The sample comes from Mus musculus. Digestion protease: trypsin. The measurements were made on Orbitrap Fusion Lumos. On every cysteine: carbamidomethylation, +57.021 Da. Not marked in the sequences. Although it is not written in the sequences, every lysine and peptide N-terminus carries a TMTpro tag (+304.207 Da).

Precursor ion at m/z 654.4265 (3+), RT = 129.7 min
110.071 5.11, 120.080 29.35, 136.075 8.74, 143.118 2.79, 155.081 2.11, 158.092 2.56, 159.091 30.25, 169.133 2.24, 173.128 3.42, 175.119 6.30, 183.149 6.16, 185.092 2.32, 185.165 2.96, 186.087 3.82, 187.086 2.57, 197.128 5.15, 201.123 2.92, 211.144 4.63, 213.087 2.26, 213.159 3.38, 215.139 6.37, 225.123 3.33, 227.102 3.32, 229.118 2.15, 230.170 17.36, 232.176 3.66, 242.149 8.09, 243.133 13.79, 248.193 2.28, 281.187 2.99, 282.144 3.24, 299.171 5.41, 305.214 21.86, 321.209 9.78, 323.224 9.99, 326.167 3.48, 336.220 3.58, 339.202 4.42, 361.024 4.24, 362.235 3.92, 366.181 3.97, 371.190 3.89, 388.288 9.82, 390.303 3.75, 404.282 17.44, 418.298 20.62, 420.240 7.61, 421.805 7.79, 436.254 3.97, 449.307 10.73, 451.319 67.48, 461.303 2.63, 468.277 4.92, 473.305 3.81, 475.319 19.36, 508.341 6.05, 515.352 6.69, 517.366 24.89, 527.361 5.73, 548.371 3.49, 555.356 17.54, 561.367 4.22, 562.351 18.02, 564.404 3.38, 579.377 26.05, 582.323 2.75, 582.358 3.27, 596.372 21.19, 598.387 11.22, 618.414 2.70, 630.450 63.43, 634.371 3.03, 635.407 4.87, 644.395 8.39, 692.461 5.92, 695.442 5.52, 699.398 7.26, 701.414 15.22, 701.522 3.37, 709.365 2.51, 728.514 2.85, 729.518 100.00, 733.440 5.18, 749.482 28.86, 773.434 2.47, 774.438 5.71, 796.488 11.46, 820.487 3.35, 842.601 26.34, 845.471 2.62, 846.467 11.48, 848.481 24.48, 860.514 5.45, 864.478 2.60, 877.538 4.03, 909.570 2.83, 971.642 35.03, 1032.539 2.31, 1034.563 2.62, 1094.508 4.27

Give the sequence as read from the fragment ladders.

The precursor, m/z 654.4265 with charge state 3+, has neutral mass 1960.258 Da.

Here is the y series, read from the C-terminus and starting from water plus a proton (19.018):
y1 451.319: +432.301 = K(+304.21)
y2 579.377: +128.058 = Q
y3 692.461: +113.084 = L/I
y4 749.482: +57.021 = G
y5 877.538: +128.056 = Q
The gap from the last y ion to the whole peptide (MH+) is 1083.73, which corresponds to an unassigned stretch

The b ladder begins at 1.007 (a proton) and is read from the N-terminus:
b1 404.282: +403.275 = V with the terminal +304.21
b2 517.366: +113.084 = L/I
b3 630.450: +113.084 = L/I
b4 729.518: +99.068 = V
b5 842.601: +113.083 = L/I
b6 971.642: +129.041 = E

Across the two ladders, b 971.642 to the complement of y 877.538: 113.09 = L/I

The matched sequence, VLLVLELQGLQK, has a theoretical mass of 1960.258 Da. Telling L from I takes more than these masses.

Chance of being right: 99%
Peak assignments:
158.092,int. QG-CO
185.165,int. LV-CO
186.087,int. QG
213.159,int. LV
215.139,int. LE-CO
225.123,int. LE-H2O
242.149,int. LQ
243.133,int. LE
299.171,int. LQG
305.214,whole tag
371.190,int. ELQ
404.282,b1+
451.319,y1+
517.366,b2+
561.367,y2-H2O+
562.351,y2-NH3+
579.377,y2+
630.450,b3+
692.461,y3+
701.522,a4+
729.518,b4+
749.482,y4+
842.601,b5+
860.514,y5-NH3+
877.538,y5+
971.642,b6+